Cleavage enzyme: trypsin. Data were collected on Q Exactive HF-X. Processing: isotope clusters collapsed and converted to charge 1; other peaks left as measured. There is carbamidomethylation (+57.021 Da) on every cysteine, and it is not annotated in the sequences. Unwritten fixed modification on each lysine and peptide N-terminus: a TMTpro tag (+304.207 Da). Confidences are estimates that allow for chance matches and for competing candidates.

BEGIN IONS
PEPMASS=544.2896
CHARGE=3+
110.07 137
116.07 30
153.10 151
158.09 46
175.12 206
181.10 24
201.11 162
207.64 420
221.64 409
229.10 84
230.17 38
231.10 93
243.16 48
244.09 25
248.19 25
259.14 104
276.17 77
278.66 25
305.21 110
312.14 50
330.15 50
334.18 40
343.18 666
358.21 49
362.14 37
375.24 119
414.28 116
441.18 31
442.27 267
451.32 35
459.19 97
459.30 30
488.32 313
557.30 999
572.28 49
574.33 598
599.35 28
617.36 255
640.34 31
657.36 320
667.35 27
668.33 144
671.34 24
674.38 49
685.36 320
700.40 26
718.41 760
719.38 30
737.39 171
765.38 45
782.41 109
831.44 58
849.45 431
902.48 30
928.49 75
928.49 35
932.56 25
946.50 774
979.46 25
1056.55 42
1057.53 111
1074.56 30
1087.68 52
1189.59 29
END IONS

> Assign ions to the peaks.
110.07: imm. H | 158.09: y1-17 | 175.12: y1 | 201.11: PM-28 internal | 221.64: b1^2 | 229.10: PM internal | 231.10: TE internal | 244.09: DQ internal | 259.14: y2-17 | 276.17: y2 | 305.21: tag ion | 312.14: PMT-18 internal | 330.15: PMT internal | 334.18: b3-18^2 | 343.18: b3^2 | 358.21: y3-17 | 362.14: MTE internal | 375.24: y3 | 414.28: a1 | 442.27: b1 | 459.19: PMTE internal | 488.32: y4 | 557.30: b2 | 572.28: b7^2 | 599.35: y5-18 | 617.36: y5 | 657.36: a3 | 667.35: b3-18 | 668.33: b3-17 | 671.34: PMTEIV internal | 685.36: b3 | 700.40: y6-18 | 718.41: y6 | 765.38: b4-17 | 782.41: b4 | 831.44: y7-18 | 849.45: y7 | 928.49: y8-18 | 946.50: y8 | 1056.55: y9-18 | 1057.53: y9-17 | 1074.56: y9 | 1189.59: y10

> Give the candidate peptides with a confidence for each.
HDQPMTEIVTR - secure, 99%

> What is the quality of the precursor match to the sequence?
The computed m/z is 544.2896; the error is therefore 0.0 ppm.